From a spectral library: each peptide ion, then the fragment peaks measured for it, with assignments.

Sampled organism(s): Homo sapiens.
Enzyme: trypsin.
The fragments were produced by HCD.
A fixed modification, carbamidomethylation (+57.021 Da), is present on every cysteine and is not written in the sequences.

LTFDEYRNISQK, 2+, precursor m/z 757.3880
{101.072, 16} immonium Q
{120.081, 52} immonium F
{129.103, 63} y1-H2O
{130.066, 10}
{130.087, 44} y1-NH3
{142.123, 24}
{147.113, 67} y1
{152.108, 11}
{157.061, 39}
{169.134, 11}
{187.088, 10}
{187.145, 46} a2
{197.129, 14} b2-H2O
{215.140, 36} b2
{216.099, 12}
{221.129, 13}
{240.135, 12}
{257.162, 18} y2-H2O
{258.146, 39} y2-NH3
{270.125, 19}
{275.172, 18} y2
{280.109, 9}
{288.135, 38}
{298.120, 22}
{316.130, 13}
{344.198, 12} b3-H2O
{362.204, 37} b3
{416.299, 25}
{428.290, 12}
{463.766, 13}
{471.773, 41}
{472.275, 90}
{472.777, 100}
{519.276, 13} y8^2
{576.789, 10} b9^2
{620.829, 17}
{621.334, 29}
{621.833, 42}
{629.838, 14}
{630.341, 15}
{630.838, 22}
{650.323, 36} y10^2
{650.823, 36} y10^2 M+1
{700.845, 42} y11^2
{713.419, 12}
{748.384, 23} parent-H2O^2
{748.882, 38} parent-NH3^2
{749.377, 54} parent-NH3^2 M+1
{846.492, 13}
{847.496, 14}
{908.501, 19} y7
{909.493, 13}
{942.541, 28}
{943.544, 55}
{944.546, 64}
{1037.544, 14} y8
{1039.479, 16} b8
{1124.573, 13} a9
{1125.585, 15} a9 M+1
{1152.569, 39} b9
{1239.601, 18} b10
{1299.642, 18} y10
{1367.664, 12} b11
{1368.664, 16} b11 M+1
P(correct): 0.99

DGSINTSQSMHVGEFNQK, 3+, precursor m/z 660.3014
{100.076, 11}
{100.113, 25}
{101.071, 15} immonium Q
{104.053, 10} immonium M
{110.072, 22} immonium H
{120.081, 17} immonium F
{129.102, 41} y1-H2O
{130.086, 14} y1-NH3
{131.118, 24}
{136.076, 11}
{145.061, 22} a2
{147.113, 22} y1
{155.118, 16}
{157.134, 19}
{171.076, 10}
{173.056, 50} b2
{173.128, 44} SI-CO internal
{175.119, 19}
{185.128, 11}
{185.165, 9}
{188.103, 18} NT-CO internal
{201.123, 12} SI internal
{214.082, 17}
{214.155, 10}
{216.098, 39} NT internal
{225.123, 19}
{228.134, 14} IN internal
{232.093, 33} a3
{240.134, 12}
{242.077, 49} b3-H2O
{242.150, 100}
{258.145, 20} y2-NH3
{260.088, 88} b3
{327.166, 26}
{355.161, 27} b4-H2O
{355.234, 27}
{389.214, 16} y3
{479.740, 12} y8^2
{536.282, 20} y4
{588.777, 12} y10^2
{643.801, 9} y11-H2O^2
{644.291, 18} y11-NH3^2
{648.331, 18}
{687.342, 11}
{696.322, 49} y12^2
{722.347, 74} y6
{746.846, 45} y13^2
{763.358, 14}
{786.317, 12}
{786.845, 10} b15-H2O^2
{794.862, 19} y14-H2O^2
{795.356, 49} y14-NH3^2
{803.867, 74} y14^2
{821.415, 35} y7
{860.409, 12} y15^2
{864.406, 52}
{885.389, 12}
{940.524, 15}
{958.475, 40} y8
{963.474, 58}
{1076.558, 61}
{1089.512, 13} y9
{1176.547, 29} y10
{1391.636, 10} y12
P(correct): 0.99